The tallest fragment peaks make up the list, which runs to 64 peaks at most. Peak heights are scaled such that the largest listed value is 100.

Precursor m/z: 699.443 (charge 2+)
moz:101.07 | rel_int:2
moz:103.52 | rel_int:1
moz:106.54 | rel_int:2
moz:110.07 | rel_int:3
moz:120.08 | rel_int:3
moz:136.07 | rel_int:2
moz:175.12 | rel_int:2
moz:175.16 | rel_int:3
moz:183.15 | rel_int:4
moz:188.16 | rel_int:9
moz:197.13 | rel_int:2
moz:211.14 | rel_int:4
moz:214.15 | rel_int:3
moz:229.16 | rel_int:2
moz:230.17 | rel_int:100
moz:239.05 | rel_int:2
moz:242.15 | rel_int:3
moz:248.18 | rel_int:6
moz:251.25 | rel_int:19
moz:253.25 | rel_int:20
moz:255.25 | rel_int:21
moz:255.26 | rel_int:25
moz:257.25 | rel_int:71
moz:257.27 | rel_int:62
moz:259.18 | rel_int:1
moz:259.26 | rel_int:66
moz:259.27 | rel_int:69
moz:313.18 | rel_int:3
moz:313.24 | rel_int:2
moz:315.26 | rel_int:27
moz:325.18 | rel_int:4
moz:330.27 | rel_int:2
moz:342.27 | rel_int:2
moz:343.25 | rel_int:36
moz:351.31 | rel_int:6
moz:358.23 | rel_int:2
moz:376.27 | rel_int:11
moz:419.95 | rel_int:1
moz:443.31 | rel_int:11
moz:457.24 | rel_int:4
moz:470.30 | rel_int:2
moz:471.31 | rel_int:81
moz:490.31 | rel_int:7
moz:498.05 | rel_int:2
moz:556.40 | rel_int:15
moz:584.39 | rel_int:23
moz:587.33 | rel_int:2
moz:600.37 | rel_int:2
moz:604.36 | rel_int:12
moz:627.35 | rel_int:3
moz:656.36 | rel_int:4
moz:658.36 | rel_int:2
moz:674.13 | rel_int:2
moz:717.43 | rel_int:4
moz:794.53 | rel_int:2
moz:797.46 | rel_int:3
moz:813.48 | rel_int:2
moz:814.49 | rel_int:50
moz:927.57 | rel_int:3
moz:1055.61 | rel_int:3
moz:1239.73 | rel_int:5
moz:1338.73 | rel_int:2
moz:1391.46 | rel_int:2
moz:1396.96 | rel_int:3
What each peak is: 376.27 y1 +K(tmt), 490.31 y2 +N, 604.36 y3 +N, 717.43 y4 +L, 814.49 y5 +P, 927.57 y6 +I, 343.25 b1 +(tmt)-I, 471.31 b2 +Q, 584.39 b3 +I, 794.53 b5 +PL, 587.33 y3-NH3, 797.46 y5-NH3, 315.26 a1, 443.31 a2, 556.40 a3, 325.18 internal-PLN, 101.07 immonium Q, 230.17 whole tag
Peptide matches:
  (tmt)-IQIPLNNK(tmt) (confidence 99%)
Calculated monoisotopic mass: 1396.8808 Da | Explained intensity: 46% | Bond coverage: 7 of 7 | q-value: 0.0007 | Organism: Mytilus galloprovincialis | Order not fixed by the main ion series: none

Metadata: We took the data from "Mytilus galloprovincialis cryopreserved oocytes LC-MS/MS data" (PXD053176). Source organism: Mytilus galloprovincialis. The sample: material: oocytes; multiplexed conditions: seawater control, DMSO 1.5 M, ethylene glycol 1.5 M, each cryoprotectant with flash freezing or monitored slow freezing; fraction: 7. The digesting enzyme was trypsin. Analysis was carried out on LTQ Orbitrap Elite.